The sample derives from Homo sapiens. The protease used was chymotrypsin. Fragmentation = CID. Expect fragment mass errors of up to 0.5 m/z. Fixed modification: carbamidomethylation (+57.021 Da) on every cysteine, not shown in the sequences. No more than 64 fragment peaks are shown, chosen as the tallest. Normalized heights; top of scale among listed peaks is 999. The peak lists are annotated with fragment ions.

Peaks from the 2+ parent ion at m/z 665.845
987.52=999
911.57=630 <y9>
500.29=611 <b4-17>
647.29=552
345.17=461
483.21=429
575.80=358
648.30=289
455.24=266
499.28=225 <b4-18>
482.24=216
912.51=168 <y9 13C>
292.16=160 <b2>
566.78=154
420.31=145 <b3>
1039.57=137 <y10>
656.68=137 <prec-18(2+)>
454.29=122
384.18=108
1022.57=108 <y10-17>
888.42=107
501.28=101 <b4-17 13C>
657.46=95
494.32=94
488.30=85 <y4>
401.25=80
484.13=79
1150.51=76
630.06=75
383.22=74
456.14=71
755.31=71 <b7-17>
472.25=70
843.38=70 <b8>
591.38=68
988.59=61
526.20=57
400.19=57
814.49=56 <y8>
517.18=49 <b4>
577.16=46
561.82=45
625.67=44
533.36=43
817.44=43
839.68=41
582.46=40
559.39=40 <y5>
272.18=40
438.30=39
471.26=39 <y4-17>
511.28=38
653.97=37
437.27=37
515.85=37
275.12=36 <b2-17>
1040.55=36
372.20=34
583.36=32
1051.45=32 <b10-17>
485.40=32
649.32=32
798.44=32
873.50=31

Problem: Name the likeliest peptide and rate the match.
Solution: YQQPPGTAPKLM
Assignment confidence: 99%
Competing matches: nothing close

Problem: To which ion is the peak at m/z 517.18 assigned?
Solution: m/z: 517.18 | Ion: b4 | Description: the first 4 residues (YQQP), charge 1+

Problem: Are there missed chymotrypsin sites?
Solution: The peptide has 2, after Y1 and L11.

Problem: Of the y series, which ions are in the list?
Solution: y4, y5, y8, y9 and y10.